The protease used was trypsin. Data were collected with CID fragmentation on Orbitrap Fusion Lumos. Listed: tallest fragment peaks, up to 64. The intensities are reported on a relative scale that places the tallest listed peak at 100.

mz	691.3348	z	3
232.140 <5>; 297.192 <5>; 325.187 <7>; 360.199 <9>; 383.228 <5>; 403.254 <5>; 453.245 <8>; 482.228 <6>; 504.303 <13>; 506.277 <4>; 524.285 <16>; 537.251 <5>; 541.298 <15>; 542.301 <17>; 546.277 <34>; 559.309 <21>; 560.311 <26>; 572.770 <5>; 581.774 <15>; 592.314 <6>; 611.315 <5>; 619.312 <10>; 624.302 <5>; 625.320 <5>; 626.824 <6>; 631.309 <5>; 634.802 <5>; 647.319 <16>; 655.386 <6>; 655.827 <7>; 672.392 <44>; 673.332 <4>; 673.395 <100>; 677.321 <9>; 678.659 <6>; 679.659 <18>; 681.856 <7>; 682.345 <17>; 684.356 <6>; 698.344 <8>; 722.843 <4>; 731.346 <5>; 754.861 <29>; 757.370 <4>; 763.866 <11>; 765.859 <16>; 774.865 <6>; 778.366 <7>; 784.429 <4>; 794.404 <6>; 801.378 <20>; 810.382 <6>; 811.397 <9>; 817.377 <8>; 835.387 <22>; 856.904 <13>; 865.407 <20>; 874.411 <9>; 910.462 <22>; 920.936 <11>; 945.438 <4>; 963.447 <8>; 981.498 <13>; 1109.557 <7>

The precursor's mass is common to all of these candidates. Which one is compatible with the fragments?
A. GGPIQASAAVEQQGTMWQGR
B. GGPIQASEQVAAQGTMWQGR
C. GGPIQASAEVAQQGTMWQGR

C, i.e. GGPIQASAEVAQQGTMWQGR.

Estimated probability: 99%
Labelled peaks:
232.140: y2
297.192: a4
325.187: b4
360.199: y3
453.245: b5
482.228: y8^2
524.285: b6
537.251: y9-H2O^2
546.277: y4
572.770: y10-H2O^2
581.774: y10^2
611.315: b7
631.309: y11^2
677.321: y5
682.345: b8
731.346: y13^2
765.859: y14-H2O^2
774.865: y14^2
778.366: y6
801.378: y15-H2O^2
810.382: y15^2
811.397: b9
817.377: y7-H2O
835.387: y7
865.407: y16-H2O^2
874.411: y16^2
910.462: b10
945.438: y8-H2O
963.447: y8
981.498: b11
1109.557: b12